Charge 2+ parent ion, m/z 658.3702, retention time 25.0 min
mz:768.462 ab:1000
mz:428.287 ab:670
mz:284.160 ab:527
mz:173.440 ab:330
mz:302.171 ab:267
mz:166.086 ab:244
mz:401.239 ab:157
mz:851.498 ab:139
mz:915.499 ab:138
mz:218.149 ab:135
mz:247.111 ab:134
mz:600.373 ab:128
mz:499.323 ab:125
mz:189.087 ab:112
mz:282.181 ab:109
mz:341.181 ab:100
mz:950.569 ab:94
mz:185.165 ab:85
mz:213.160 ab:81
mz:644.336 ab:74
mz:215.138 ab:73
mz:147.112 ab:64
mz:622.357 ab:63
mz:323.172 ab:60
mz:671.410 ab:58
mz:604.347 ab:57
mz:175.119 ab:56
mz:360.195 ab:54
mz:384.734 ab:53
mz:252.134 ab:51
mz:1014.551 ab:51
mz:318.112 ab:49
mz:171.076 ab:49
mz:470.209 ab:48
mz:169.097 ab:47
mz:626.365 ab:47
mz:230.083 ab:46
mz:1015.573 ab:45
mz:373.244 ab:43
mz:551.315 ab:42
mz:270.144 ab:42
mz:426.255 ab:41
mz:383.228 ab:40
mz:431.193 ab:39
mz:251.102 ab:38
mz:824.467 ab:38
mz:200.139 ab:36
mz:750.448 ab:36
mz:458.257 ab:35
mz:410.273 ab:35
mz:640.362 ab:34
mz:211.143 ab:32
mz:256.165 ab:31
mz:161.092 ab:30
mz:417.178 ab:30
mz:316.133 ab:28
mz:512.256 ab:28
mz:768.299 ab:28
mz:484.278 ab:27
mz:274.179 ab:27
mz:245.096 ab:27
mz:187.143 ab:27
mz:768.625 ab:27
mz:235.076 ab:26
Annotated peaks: 147.112 = y1 +K, 218.149 = y2 +A, 428.287 = y4 +PL, 499.323 = y5 +A, 600.373 = y6 +T, 671.410 = y7 +A, 768.462 = y8 +P, 384.734 = y8^2, 915.499 = y9 +M(ox), 458.257 = y9^2, 189.087 = b2 +ST, 302.171 = b3 +I, 401.239 = b4 +V, 200.139 = y2-18, 410.273 = y4-18, 750.448 = y8-18, 851.498 = y9-64, 426.255 = y9-64^2, 950.569 = y10-64, 171.076 = b2-18, 284.160 = b3-18, 383.228 = b4-18, 484.278 = b5-64, 161.092 = a2, 274.179 = a3, 373.244 = a4, 626.365 = precursor-64^2, 169.097 = int PA, 185.165 = int IV-28, 187.143 = int TI-28, 211.143 = int PL, 213.160 = int IV, 215.138 = int TI, 245.096 = int M(ox)P, 247.111 = int VM(ox), 252.134 = int PAT-18, 270.144 = int PAT, 282.181 = int APL, 316.133 = int M(ox)PA, 341.181 = int PATA, 360.195 = int IVM(ox), 417.178 = int M(ox)PAT, 551.315 = int PATAPL
Peptide call: STIVM(ox)PATAPLAK
Posterior probability: 0.99
PTMs: oxidation on M5
Formula: C58H102N14O18S
Mass error: +3.1 ppm
Matched intensity: 78%
Neutral mass: 1314.726 Da

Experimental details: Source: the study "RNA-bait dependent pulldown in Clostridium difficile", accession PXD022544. Organism of origin: Clostridioides difficile 630. The peptides result from digestion with trypsin. Mass spectrometer Orbitrap Fusion, fragmentation HCD.